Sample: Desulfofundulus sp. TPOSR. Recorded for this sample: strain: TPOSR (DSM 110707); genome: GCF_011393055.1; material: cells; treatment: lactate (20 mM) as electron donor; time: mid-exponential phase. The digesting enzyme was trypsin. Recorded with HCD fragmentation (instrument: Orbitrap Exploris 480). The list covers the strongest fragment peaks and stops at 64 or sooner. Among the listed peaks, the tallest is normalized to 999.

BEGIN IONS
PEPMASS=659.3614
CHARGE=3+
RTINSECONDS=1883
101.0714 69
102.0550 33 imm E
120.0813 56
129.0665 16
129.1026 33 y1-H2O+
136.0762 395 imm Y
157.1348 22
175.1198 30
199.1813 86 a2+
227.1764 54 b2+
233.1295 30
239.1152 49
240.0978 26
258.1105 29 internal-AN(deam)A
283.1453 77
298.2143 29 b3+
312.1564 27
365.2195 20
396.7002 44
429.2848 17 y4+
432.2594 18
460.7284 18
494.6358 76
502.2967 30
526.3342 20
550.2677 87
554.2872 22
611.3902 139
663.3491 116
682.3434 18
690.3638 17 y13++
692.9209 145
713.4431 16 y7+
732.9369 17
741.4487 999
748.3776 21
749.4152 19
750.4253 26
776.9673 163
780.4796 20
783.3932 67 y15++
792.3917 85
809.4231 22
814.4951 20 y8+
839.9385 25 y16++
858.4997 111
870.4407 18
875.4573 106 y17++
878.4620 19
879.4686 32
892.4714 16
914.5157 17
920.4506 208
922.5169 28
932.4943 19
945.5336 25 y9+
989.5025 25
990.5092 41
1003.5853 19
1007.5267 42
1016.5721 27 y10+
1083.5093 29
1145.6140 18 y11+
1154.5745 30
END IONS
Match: ILAIAN(deam)AYEAMTAGRPGKK (95%)
Modified residues: deamidation on N6; Precursor error: +3.2 ppm; Explained intensity: 24%; Backbone bonds with an ion: 10 of 18; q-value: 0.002